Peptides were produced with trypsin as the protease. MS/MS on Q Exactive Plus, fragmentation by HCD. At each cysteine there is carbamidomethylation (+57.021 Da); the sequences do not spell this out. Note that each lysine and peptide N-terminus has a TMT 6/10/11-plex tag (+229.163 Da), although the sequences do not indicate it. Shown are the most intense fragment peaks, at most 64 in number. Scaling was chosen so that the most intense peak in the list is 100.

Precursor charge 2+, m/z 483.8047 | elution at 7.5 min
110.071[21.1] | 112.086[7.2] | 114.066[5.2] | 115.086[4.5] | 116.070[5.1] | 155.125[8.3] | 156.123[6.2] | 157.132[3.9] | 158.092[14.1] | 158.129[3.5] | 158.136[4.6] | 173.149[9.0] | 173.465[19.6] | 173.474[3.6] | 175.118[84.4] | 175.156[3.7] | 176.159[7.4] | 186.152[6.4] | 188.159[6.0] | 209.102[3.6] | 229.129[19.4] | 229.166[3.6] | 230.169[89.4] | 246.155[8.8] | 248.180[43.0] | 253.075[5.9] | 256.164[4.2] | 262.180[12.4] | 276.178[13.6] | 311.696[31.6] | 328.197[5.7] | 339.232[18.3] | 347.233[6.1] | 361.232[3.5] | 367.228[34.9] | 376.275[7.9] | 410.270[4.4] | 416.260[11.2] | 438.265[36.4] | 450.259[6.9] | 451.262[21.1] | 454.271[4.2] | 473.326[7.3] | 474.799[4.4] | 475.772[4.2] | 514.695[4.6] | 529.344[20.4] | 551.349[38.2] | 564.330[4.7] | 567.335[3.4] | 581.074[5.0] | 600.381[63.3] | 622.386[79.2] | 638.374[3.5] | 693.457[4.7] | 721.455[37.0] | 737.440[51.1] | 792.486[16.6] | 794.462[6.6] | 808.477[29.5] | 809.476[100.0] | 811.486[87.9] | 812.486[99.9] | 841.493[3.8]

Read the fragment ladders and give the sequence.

A precursor at m/z 483.8047 with charge 2+ means a neutral mass of 965.595 Da.

For the y series, read from the C-terminus and start from water plus a proton (19.018):
y1 175.118: +156.100 = R
y2 246.155: +71.037 = A
y4 416.260: +170.105 = tentatively A + V, or G + L/I, order unknown
y5 529.344: +113.084 = L/I
y6 600.381: +71.037 = A
Remaining mass between the last y ion and MH+: 366.22 = H with the terminal +229.16

Reading the b ions from the N-terminus, with a proton (1.007) as the start:
b1 367.228: +366.221 = H with the terminal +229.16
b2 438.265: +71.037 = A
b3 551.349: +113.084 = L/I
b4 622.386: +71.037 = A
b5 721.455: +99.069 = V
b6 792.486: +71.031 = A
Gap between the last b ion and the whole peptide (MH+, less water): 156.11 = R

The spectrum is assigned to HAIAVAR, calculated mass 965.597 Da. Caveat: nothing in these steps tells L from I.

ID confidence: confident
Assigned peaks: 175.12 y(1), 246.16 y(2), 416.26 y(4), 529.34 y(5), 600.38 y(6), 367.23 b(1), 438.27 b(2), 551.35 b(3), 622.39 b(4), 311.70 b(4)++, 721.46 b(5), 361.23 b(5)++, 792.49 b(6), 158.09 y(1)-NH3, 229.13 y(2)-NH3, 328.20 y(3)-NH3, 339.23 a(1), 410.27 a(2), 693.46 a(5), 474.80 prec-H2O++, 256.16 AIA internal, 110.07 immonium H, 112.09 immonium R-NH3, 230.17 cleaved tag